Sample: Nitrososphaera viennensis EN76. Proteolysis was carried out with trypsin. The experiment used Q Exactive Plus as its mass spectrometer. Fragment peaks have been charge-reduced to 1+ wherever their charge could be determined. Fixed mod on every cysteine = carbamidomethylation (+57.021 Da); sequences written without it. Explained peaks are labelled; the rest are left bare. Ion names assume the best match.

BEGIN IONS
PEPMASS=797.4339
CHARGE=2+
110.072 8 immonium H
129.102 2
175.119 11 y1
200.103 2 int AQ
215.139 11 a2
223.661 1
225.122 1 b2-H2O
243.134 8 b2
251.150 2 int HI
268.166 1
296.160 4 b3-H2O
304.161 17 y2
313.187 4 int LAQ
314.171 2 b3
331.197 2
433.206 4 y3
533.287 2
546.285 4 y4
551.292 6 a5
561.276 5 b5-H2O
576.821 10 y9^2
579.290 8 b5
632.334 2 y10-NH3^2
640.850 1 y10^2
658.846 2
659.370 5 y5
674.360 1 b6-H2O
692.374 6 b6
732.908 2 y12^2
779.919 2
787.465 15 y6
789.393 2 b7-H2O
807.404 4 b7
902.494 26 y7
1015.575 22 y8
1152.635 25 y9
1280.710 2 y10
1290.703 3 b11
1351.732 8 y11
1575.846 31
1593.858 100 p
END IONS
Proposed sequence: ELAQHIDKLLEER [0.99]
Mods: none
Theoretical neutral mass: 1592.8522 Da
Error: +0.6 ppm
Share of listed intensity explained: 89%
Cleavages seen: 12 of 12
Protein: ABC transporter, ATP-binding protein (NVIE_2925, A0A060HVQ6)